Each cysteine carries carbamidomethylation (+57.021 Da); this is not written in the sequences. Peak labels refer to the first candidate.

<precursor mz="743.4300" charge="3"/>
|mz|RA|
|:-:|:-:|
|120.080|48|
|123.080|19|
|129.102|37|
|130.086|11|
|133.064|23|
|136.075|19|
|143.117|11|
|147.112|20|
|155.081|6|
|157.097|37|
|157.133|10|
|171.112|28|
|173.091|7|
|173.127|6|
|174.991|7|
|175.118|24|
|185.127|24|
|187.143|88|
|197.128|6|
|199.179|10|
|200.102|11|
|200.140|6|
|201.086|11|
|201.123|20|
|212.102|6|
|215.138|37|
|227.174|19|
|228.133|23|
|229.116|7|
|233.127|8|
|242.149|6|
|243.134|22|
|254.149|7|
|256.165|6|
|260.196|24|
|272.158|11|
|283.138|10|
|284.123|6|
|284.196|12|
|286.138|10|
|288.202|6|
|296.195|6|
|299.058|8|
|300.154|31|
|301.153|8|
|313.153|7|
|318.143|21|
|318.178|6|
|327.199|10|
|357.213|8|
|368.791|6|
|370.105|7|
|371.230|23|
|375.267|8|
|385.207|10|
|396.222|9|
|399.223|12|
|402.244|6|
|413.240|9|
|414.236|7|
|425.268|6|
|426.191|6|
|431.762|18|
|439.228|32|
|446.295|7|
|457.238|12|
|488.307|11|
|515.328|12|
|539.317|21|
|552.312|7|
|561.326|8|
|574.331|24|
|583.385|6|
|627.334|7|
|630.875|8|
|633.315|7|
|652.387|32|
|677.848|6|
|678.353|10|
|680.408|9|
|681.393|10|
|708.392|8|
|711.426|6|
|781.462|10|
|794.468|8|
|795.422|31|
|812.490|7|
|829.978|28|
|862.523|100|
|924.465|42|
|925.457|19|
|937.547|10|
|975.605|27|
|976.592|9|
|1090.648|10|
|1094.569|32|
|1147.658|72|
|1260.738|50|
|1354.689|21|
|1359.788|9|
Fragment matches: 175.12: y1, 288.20: y2, 402.24: y3, 515.33: y4, 652.39: y5, 862.52: y7, 431.76: y7^2, 975.61: y8, 488.31: y8^2, 1147.66: y10, 574.33: y10^2, 1260.74: y11, 630.88: y11^2, 680.41: y12^2, 829.98: y15^2, 157.10: b1, 228.13: b2, 457.24: b4, 439.23: b4-18, 552.31: b5-18, 129.10: a1, 200.14: a2, 254.15: TLG-18 internal, 272.16: TLG internal, 284.20: LGL internal, 286.14: LGD internal, 300.15: GLE internal, 385.21: VLGD internal, 399.22: GLEV internal, 413.24: LGLE internal, 414.24: AQTL internal
Putative IDs:
#1 (+43.01)-LAQTLGLEVLGDIPLHLNIR (prob. 0.99)
Formula: C100H170N28O29
Monoisotopic mass: 2227.2689 Da
Mass error: -0.3 ppm
Matched intensity: 41%

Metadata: The specimen is from Homo sapiens. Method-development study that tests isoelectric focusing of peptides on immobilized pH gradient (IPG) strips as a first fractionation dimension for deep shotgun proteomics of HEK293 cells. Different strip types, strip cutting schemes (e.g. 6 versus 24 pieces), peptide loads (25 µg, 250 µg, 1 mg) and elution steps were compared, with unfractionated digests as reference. Sample conditions: run type: fraction series; strain: HEK293; material: cells; dose: 1 mg peptide; fraction: 02. The enzyme used for digestion was trypsin. The experiment used HCD for fragmentation.